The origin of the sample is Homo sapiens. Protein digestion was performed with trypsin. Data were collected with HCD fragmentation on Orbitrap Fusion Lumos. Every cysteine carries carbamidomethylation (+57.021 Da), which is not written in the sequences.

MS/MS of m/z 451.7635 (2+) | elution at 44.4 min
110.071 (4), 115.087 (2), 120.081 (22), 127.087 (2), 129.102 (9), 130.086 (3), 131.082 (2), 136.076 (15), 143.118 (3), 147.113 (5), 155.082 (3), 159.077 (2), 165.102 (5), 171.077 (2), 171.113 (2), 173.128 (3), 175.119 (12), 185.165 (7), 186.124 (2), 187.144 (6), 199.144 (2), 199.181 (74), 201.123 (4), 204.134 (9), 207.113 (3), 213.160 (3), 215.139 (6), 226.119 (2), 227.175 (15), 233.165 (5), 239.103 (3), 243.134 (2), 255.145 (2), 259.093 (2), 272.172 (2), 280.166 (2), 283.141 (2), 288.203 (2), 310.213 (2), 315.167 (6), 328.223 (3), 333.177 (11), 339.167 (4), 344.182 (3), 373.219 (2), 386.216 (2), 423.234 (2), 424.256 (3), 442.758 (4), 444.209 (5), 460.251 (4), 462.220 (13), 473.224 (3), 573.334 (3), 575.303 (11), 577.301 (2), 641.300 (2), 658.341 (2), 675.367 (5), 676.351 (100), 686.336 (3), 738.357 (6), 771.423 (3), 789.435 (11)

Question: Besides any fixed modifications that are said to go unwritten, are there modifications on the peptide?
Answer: Yes. What should be reported: deamidation on Q6.

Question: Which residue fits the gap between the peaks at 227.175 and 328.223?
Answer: That is a gap of 101.048, so it matches threonine (T) (residue mass 101.048).

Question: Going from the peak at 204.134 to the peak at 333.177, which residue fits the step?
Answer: For a gap of 129.043, the match is glutamine (Q) with deamidation, with residue mass 129.043.

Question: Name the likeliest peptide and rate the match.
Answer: LITLEQ(+0.98)GK - 99%

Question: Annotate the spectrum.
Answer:
676.351: y6
199.181: a2
227.175: b2
462.220: y4
789.435: y7
333.177: y3
575.303: y5
204.134: y2
129.102: y1-H2O
187.144: internal IT-CO
315.167: y3-H2O
215.139: internal IT
147.113: y1
444.209: y4-H2O
442.758: precursor-H2O^2
344.182: internal TLE
130.086: y1-NH3
473.224: internal TLEQ(+0.98)
328.223: b3
771.423: y7-H2O
658.341: y6-H2O
186.124: y2-H2O
243.134: internal LE
386.216: y7-H2O^2
310.213: b3-H2O
259.093: internal EQ(+0.98)

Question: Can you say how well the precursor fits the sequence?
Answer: By calculation the m/z is 451.7633, which means an error of +0.4 ppm.